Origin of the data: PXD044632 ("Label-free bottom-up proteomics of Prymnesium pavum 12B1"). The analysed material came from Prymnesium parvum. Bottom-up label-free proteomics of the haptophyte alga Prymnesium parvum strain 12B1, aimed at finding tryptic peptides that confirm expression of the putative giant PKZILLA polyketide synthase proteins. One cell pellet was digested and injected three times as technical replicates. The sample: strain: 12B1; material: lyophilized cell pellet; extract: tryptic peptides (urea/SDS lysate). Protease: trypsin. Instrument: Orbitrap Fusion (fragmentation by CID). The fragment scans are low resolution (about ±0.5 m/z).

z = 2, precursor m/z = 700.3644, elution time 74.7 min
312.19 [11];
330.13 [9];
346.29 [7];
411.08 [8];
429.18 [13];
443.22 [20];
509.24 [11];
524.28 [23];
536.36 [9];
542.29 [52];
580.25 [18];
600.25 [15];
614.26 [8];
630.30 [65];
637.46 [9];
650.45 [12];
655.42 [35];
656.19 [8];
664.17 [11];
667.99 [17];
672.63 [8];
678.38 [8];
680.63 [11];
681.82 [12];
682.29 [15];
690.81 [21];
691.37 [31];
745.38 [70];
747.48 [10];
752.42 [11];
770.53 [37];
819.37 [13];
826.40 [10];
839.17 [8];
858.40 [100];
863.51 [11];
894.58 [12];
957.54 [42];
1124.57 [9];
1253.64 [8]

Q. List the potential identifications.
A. ISELVLDPEQEK
Certainty: high, 99%
Other candidates: nothing close

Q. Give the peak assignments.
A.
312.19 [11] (b3-18);
330.13 [9] (b3);
346.29 [7] (?);
411.08 [8] (?);
429.18 [13] (?);
443.22 [20] (b4);
509.24 [11] (?);
524.28 [23] (b5-18);
536.36 [9] (?);
542.29 [52] (b5);
580.25 [18] (?);
600.25 [15] (y10^2);
614.26 [8] (?);
630.30 [65] (y5);
637.46 [9] (b6-18);
650.45 [12] (?);
655.42 [35] (b6);
656.19 [8] (?);
664.17 [11] (?);
667.99 [17] (?);
672.63 [8] (?);
678.38 [8] (?);
680.63 [11] (?);
681.82 [12] (?);
682.29 [15] (?);
690.81 [21] (?);
691.37 [31] (p-18^2);
745.38 [70] (y6);
747.48 [10] (?);
752.42 [11] (b7-18);
770.53 [37] (b7);
819.37 [13] (?);
826.40 [10] (?);
839.17 [8] (?);
858.40 [100] (y7);
863.51 [11] (?);
894.58 [12] (?);
957.54 [42] (y8);
1124.57 [9] (b10);
1253.64 [8] (b11)